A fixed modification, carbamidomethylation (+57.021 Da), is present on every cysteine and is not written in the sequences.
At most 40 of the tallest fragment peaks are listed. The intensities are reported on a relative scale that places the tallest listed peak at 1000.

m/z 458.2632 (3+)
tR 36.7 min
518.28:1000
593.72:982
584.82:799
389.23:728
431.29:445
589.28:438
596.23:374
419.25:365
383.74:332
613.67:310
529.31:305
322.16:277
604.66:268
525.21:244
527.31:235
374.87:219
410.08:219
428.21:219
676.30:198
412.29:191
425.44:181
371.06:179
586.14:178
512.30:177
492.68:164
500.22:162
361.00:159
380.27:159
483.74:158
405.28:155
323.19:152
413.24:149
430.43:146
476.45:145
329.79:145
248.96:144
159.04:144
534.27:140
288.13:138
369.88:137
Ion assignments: y4 = 518.28; y3 = 389.23; y5 = 589.28; b6 = 596.23; b9-H2O^2 = 419.25; b8-H2O^2 = 383.74; b5 or y10^2 = 525.21; b9^2 = 428.21; y6 = 676.30; b4 = 412.29; b10^2 = 492.68; y4-H2O = 500.22; b10-H2O^2 = 483.74; b11-H2O^2 = 534.27; y2 = 288.13
Interpretation: KPVSLATSAETLR - 99%
Chemical formula: C59H105N17O20
Monoisotopic mass: 1371.7722 Da
Mass error: -3.2 ppm
Share of listed intensity explained: 43%
Bond coverage: 7 of 12
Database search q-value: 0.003
Protein match: Erythrocyte membrane protein band 4.1 like 4b (Epb41l4b, A2ALK6)
Position in protein: 870-882
Taxon: Mus musculus
Measured neutral mass: 1371.768 Da

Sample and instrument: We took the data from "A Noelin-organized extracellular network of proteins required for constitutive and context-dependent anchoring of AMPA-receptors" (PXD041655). Species listed for the study: Mus musculus and Rattus norvegicus. Digestion: trypsin. Fragmentation type: CID. Fragments were measured at unit resolution, so match them within 0.5 m/z.